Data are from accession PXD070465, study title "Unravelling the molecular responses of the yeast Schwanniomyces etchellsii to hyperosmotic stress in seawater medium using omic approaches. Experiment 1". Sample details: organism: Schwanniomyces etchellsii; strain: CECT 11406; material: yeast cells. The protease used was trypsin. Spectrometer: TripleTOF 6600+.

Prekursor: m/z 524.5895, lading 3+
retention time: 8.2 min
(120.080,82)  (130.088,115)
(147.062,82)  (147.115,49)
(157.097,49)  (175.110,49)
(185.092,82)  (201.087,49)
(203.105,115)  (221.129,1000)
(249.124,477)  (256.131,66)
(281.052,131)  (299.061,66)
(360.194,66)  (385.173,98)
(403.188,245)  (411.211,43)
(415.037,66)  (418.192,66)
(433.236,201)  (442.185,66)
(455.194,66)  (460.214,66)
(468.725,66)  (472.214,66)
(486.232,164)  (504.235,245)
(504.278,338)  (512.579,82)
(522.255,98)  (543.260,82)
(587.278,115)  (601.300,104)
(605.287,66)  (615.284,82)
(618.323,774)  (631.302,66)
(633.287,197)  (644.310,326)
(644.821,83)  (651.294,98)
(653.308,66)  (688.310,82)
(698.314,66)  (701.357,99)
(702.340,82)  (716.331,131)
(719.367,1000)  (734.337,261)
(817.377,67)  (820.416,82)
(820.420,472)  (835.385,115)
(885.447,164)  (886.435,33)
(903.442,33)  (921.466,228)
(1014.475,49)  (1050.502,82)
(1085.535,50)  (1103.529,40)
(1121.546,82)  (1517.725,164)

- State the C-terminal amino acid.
  Lysine, K.

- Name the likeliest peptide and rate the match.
  1. TFTTAETTTNANTAK | 0.99

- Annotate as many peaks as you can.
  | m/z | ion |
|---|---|
| 147.115 | y1 |
| 433.236 | y4 |
| 504.278 | y5 |
| 618.323 | y6 |
| 719.367 | y7 |
| 360.194 | y7(2+) |
| 820.416 | y8 |
| 921.466 | y9 |
| 1050.502 | y10 |
| 1121.546 | y11 |
| 249.124 | b2 |
| 522.255 | b5 |
| 651.294 | b6 |
| 130.088 | y1-NH3 |
| 601.300 | y6-NH3 |
| 701.357 | y7-H2O |
| 702.340 | y7-NH3 |
| 903.442 | y9-H2O |
| 1103.529 | y11-H2O |
| 653.308 | y13-H2O(2+) |
| 633.287 | b6-H2O |
| 734.337 | b7-H2O |
| 835.385 | b8-H2O |
| 221.129 | a2 |
| 185.092 | internal TT-H2O |
| 201.087 | internal AE |
| 203.105 | internal TT |
| 418.192 | internal TTTN |
| 120.080 | Imm-F |

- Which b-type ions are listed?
  b2, b5 and b6.

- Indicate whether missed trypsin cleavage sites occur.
  No site was missed.

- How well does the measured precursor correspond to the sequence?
  From the calculated m/z, 524.5898, an error of -0.5 ppm follows.

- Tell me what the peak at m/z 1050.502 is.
  m/z 1050.502: y10, the last 10 residues (ETTTNANTAK), charge 1+.